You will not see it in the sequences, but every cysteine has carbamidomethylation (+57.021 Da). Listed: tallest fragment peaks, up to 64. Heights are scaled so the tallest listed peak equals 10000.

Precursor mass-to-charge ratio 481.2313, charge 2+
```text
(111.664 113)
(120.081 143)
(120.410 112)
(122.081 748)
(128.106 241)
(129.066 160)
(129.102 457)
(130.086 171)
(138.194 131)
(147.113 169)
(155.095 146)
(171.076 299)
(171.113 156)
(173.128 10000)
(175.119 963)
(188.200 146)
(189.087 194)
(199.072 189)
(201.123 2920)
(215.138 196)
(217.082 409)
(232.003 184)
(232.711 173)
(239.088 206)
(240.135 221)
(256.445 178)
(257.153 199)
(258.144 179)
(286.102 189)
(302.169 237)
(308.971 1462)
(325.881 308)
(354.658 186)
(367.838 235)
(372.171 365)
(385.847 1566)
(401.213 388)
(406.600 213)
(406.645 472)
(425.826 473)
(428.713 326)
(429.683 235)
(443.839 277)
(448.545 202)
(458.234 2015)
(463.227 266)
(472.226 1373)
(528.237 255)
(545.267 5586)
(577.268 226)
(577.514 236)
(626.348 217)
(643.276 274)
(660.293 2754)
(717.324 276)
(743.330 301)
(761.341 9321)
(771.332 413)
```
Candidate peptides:
  SLTDSGPER (confidence 0.99)
Modifications: none | Chemical formula: C38H64N12O17 | Monoisotopic mass: 960.4512 Da | Precursor mass error: -3.3 ppm | Matched intensity: 76% | Bonds covered: 6 of 8 | Observed mass: 960.448 Da | Order taken from the database: S1-L2, P7-E8
Peak assignments:
m/z 173.128: a2
m/z 175.119: y1
m/z 189.087: internal TD-CO
m/z 199.072: internal TD-H2O
m/z 201.123: b2
m/z 215.138: internal LT
m/z 217.082: internal TD
m/z 302.169: b3
m/z 372.171: y7-H2O++
m/z 401.213: y3
m/z 428.713: y8-H2O++
m/z 458.234: y4
m/z 472.226: p-H2O++
m/z 528.237: y5-NH3
m/z 545.267: y5
m/z 660.293: y6
m/z 743.330: y7-H2O
m/z 761.341: y7

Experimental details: The sample material stems from Homo sapiens. Fragmentation by HCD.